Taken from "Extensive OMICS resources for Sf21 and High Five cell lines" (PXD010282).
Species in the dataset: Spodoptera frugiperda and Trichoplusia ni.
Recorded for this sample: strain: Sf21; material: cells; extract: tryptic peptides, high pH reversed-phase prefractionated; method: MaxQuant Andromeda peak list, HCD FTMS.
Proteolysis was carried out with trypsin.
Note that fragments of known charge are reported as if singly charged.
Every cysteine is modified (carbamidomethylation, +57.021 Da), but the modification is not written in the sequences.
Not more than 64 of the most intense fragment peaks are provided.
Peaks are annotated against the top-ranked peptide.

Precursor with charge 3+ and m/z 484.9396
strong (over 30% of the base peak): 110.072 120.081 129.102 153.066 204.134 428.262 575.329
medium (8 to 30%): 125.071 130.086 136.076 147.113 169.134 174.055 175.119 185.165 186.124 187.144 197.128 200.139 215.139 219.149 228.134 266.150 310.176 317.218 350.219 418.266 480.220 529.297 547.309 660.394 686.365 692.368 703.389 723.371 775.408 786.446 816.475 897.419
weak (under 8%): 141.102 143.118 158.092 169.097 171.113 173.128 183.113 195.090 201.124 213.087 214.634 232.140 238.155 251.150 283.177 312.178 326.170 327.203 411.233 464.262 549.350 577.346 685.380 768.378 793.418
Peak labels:
- Imm-H, 110.07
- y1-H2O, 129.10
- y1-NH3, 130.09
- y1, 147.11
- a2, 185.17
- y2-H2O, 186.12
- y4-NH3++, 201.12
- y2, 204.13
- internal GGL, 228.13
- y3, 317.22
- b3, 350.22
- y4, 418.27
- b5, 464.26
- y5-H2O, 529.30
- y5, 547.31
- a6, 549.35
- b6, 577.35
- y6, 660.39
- b7, 692.37
- b8-H2O, 775.41
- b8, 793.42
Possible peptides: {"VIHGGLDTLETIGK": 0.99}
PTMs: none
Chemical formula: C64H109N17O21
Precursor mass error: -1.0 ppm
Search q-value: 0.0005
Measured neutral mass: 1451.797 Da
Residues whose order the peaks leave open: V1-H3